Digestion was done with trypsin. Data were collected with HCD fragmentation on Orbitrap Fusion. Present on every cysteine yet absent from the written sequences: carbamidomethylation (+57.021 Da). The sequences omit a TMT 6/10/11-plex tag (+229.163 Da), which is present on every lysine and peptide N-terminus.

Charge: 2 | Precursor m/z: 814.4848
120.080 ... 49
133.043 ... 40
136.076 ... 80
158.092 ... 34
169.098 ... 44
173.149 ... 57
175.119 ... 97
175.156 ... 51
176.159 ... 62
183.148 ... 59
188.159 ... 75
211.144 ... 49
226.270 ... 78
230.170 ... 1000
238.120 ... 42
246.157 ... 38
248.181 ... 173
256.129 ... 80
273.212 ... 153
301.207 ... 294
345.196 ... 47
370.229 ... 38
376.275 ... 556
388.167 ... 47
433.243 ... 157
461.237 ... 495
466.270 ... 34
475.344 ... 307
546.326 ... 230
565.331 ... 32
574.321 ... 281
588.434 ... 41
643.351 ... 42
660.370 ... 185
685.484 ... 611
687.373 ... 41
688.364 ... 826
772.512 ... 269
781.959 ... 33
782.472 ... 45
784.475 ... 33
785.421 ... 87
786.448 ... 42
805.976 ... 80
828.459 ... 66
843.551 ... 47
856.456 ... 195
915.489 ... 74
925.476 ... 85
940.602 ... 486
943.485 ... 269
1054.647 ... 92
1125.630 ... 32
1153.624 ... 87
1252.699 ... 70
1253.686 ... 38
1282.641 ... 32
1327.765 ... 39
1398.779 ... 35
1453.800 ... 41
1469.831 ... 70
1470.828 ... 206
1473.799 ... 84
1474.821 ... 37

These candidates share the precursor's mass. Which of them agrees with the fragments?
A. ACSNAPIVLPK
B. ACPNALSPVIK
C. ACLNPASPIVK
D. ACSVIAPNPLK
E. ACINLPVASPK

C, sequence ACLNPASPIVK.

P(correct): 0.99
Fragment annotation: 133.043 imm(C(cam)) | 169.098 PA internal | 183.148 PI-CO internal | 211.144 PI internal | 230.170 tag ion | 238.120 PAS-H2O internal | 256.129 PAS internal | 273.212 a1 | 301.207 b1 | 376.275 y1 | 388.167 CLN internal | 433.243 a2 | 461.237 b2 | 475.344 y2 | 546.326 a3 | 565.331 PASPIV internal | 574.321 b3 | 588.434 y3 | 660.370 a4 | 685.484 y4 | 688.364 b4 | 772.512 y5 | 785.421 b5 | 805.976 parent-NH3^2 | 828.459 a6 | 843.551 y6 | 856.456 b6 | 915.489 a7 | 925.476 b7-H2O | 940.602 y7 | 943.485 b7 | 1054.647 y8 | 1125.630 a9 | 1153.624 b9 | 1252.699 b10 | 1327.765 y10